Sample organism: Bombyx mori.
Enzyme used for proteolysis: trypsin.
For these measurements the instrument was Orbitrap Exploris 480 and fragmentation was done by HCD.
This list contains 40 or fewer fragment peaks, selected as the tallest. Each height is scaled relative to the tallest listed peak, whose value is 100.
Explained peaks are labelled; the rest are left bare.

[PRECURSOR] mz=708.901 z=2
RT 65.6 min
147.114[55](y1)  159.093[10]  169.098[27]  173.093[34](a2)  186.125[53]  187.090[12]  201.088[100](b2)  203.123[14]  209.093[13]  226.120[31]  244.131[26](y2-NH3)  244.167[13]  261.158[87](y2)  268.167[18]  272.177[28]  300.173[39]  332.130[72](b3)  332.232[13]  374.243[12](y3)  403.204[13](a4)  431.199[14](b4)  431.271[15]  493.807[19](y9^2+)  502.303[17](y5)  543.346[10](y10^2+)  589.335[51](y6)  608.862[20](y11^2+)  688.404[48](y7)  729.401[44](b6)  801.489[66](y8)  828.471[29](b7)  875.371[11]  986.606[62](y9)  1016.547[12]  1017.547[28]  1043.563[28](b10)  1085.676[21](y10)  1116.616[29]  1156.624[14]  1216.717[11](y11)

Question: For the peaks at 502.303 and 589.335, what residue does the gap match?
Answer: The gap amounts to 87.032; the matching residue is serine (S) at residue mass 87.032.

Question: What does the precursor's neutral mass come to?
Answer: 1415.787 Da, i.e. (m/z − 1.00728) × 2.

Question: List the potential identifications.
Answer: AEMVK(+57.02)LVSAGINK [strong]

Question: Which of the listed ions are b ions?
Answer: b2, b3, b4, b6, b7 and b10.

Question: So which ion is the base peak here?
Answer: The m/z 201.088 peak is b2, meaning the first 2 residues (AE), charge 1+.